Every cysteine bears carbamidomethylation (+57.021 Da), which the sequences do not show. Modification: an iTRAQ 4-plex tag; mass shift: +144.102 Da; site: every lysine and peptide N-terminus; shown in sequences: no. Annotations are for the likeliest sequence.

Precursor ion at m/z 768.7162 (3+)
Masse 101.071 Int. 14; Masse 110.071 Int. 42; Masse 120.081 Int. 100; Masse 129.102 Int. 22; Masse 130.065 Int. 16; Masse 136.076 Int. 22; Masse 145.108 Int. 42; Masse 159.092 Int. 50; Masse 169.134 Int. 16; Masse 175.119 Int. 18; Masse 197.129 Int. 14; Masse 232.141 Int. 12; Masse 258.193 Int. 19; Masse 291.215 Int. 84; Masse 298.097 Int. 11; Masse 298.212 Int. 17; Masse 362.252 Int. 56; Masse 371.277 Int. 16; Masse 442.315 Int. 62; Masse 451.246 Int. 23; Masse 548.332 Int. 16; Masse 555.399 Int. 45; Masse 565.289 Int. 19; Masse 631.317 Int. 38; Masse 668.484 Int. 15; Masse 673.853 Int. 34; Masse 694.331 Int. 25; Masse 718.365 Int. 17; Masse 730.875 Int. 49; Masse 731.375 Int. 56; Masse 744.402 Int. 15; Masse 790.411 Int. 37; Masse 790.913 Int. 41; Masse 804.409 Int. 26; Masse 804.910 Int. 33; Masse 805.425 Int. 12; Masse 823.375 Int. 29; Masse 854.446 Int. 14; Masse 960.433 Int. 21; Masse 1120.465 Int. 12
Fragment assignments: 291.215 is y1 +K, 451.246 is y2 +C, 565.289 is y3 +N, 694.331 is y4 +E, 823.375 is y5 +E, 960.433 is y6 +H, 1120.465 is y7 +C, 258.193 is b1 +L, 371.277 is b2 +L, 442.315 is b3 +A, 555.399 is b4 +L, 668.484 is b5 +L, 298.212 is internal LAL, 101.071 is immonium Q, 110.071 is immonium H, 159.092 is immonium W, 145.108 is intact tag
Possible identities:
* LLALLQDSWCHEENCK, probability 0.99
Modified residues: only the fixed ones
Monoisotopic mass: 2303.1282 Da
Intensity explained: 44%
Backbone bonds with an ion: 12 of 15
Protein match: Prominin-2 (Prom2, Q3UUY6)
Species: Mus musculus
Measured neutral mass: 2303.127 Da
Residues whose order the peaks leave open: Q6-W9

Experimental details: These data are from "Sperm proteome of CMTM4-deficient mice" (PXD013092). Sample source (organism): Mus musculus. Recorded for this sample: material: sperm; itraq mix: Cmtm4 knockout and wild type. The sample was digested using trypsin. The instrument used was Q Exactive.